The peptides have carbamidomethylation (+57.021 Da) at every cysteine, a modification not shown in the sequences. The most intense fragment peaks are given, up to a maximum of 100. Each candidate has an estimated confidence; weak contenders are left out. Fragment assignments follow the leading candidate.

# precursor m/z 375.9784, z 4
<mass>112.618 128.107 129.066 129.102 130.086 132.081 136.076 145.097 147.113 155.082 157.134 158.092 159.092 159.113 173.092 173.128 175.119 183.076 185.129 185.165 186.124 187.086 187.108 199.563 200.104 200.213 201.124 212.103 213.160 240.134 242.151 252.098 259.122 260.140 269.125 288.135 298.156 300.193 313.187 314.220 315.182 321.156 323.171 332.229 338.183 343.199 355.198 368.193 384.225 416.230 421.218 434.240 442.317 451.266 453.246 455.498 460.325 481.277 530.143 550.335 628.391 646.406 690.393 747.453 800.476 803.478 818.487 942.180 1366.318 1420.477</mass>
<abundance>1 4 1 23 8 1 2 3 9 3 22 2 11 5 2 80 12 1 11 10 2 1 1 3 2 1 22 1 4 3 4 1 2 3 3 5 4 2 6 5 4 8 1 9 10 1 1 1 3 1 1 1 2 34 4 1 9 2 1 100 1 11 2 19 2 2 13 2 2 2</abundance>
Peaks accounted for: {"147.11": "y1 +K", "332.23": "y3 +GK", "460.33": "y4 +K", "646.41": "y5 +W", "747.45": "y6 +T", "818.49": "y7 +A", "185.13": "b2 +AL", "313.19": "b3 +Q", "384.23": "b4 +A", "129.10": "y1-H2O", "130.09": "y1-NH3", "314.22": "y3-H2O", "442.32": "y4-H2O", "800.48": "y7-H2O", "550.34": "y10-H2O++", "453.25": "b5-H2O", "157.13": "a2", "145.10": "int AT-CO", "155.08": "int AT-H2O", "159.11": "int SV-CO", "173.09": "int AT", "185.17": "int VL-CO", "186.12": "int KG", "187.11": "int SV", "200.10": "int QA", "213.16": "int VL", "242.15": "int LQ", "260.14": "int TW-CO", "288.14": "int TW", "300.19": "int SVL", "315.18": "int WK", "416.23": "int TWK", "159.09": "imm(W)"}
Putative peptide: ALQASVLATWKGKK (confidence 0.99)
Mods: none
Formula: C69H117N19O18
Explained intensity: 59%
Bond coverage: 9 of 13
Residues the ladder does not order: A1-L2, S5-L7, G12-K13

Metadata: Biological source: Schistosoma mansoni. Conditions of this sample: material: esophageal fragment; time: adult, 45 days after mouse infection. Proteins were cut into peptides with trypsin.